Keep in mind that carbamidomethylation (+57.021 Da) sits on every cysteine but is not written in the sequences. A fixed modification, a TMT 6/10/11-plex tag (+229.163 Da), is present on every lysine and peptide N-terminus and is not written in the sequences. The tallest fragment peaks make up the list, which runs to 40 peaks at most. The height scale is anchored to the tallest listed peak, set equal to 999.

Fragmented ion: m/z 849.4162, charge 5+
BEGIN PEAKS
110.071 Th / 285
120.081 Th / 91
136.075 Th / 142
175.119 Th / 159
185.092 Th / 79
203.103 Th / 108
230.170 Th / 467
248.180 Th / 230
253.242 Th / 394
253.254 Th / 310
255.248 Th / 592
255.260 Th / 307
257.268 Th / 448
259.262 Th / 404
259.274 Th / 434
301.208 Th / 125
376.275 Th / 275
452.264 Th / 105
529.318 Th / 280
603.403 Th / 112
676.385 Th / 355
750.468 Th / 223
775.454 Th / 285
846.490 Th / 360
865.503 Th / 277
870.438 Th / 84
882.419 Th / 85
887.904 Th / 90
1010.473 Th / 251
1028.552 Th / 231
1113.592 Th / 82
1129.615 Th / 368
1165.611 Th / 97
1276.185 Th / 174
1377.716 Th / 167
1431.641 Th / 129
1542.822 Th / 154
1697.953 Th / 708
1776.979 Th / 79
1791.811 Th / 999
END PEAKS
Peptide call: YDSTWQHSNTLNDITTEITTNINGEHYDFNIK, 0.90
Modified residues: only the fixed ones; Calculated mass: 4242.0547 Da; Error: -2.4 ppm; Explained intensity: 36%; Observed mass: 4242.045 Da
Interpreted peaks: 376.275 -> y1, 603.403 -> y3, 750.468 -> y4, 865.503 -> y5, 1028.552 -> y6, 1165.611 -> y7, 882.419 -> b5, 1010.473 -> b6, 1791.811 -> b13, 1431.641 -> b10-H2O, 887.904 -> b13-NH3²⁺, 110.071 -> imm H, 120.081 -> imm F, 136.075 -> imm Y, 230.170 -> whole tag

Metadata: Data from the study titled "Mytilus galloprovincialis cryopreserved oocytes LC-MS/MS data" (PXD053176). The analysed material came from Mytilus galloprovincialis. Conditions of this sample: material: oocytes; multiplexed conditions: seawater control, DMSO 1.5 M, ethylene glycol 1.5 M, each cryoprotectant with flash freezing or monitored slow freezing; fraction: 5. The peptides result from digestion with trypsin. Tandem mass spectra were obtained on LTQ Orbitrap Elite.